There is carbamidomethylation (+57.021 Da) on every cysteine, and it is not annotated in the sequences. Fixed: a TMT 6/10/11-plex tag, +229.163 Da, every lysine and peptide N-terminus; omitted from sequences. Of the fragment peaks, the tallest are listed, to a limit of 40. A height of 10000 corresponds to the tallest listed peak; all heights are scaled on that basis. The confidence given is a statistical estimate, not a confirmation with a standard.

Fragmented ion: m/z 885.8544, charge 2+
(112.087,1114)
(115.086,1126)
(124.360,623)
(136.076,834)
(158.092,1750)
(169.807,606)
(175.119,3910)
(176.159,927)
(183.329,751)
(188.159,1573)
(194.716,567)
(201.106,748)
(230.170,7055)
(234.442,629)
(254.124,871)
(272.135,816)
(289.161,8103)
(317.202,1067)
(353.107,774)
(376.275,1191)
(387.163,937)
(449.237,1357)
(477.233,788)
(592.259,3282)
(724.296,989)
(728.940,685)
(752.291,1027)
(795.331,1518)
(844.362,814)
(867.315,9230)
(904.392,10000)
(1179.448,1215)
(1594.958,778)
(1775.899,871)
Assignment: SCDCDPMGSQDGGR (near certain, 99%)
PTMs: only the fixed ones
Calculated mass: 1769.6970 Da
Precursor mass error: -1.6 ppm
Share of listed intensity explained: 77%
Cleavages seen: 7 of 13
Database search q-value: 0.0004
Observed mass: 1769.694 Da
Residues whose order the peaks leave open: P6-D11
Ion assignments: 112.087 [immonium R-NH3], 158.092 [y1-NH3], 175.119 [y1], 230.170 [cleaved tag], 272.135 [y3-NH3], 289.161 [y3], 317.202 [b1], 387.163 [y4-NH3], 449.237 [a2], 477.233 [b2], 592.259 [b3], 724.296 [a4], 752.291 [b4], 867.315 [b5], 904.392 [y9], 1179.448 [y11]

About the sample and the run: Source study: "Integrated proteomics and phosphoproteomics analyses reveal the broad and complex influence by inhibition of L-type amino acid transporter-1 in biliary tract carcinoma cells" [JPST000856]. The biological source of the sample is Homo sapiens. Proteins were subjected to digestion with trypsin. Spectra from Q Exactive.